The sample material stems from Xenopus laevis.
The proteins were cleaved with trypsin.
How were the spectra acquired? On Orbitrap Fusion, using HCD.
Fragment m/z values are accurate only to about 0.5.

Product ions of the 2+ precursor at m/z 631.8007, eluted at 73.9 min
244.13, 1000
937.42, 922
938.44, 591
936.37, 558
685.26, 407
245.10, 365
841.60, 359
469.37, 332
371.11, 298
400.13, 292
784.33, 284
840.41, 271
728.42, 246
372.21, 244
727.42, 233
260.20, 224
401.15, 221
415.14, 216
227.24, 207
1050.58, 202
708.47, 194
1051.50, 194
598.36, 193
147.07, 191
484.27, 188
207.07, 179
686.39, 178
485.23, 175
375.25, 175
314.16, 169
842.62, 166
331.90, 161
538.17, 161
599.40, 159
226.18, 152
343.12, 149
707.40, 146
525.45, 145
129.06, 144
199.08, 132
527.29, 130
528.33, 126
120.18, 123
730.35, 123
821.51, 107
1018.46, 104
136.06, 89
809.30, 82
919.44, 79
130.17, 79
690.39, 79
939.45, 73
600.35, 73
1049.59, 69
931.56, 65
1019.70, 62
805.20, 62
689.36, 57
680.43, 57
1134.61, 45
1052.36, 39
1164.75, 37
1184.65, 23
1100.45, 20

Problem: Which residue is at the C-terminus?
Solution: K, lysine.

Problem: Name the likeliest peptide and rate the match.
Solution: EDSFVFYDLK
How sure: confident

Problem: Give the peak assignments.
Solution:
y5 685.26
y6 784.33
y2 260.20
y1 147.07
y5 iso1 686.39
y3 375.25
b3-H2O 314.16
b3 331.90
y4 538.17
y5++ 343.12
b6-H2O 707.40
y1-H2O 129.06
immonium F 120.18
y8 1018.46
immonium Y 136.06
y7 931.56

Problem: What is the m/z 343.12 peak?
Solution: Ion: y5++. m/z: 343.12. Corresponds to the last 5 residues (FYDLK), charge 2+.

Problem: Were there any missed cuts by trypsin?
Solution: No.

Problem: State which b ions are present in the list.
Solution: b3.

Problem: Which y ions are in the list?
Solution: y1, y2, y3, y4, y5, y6, y7 and y8.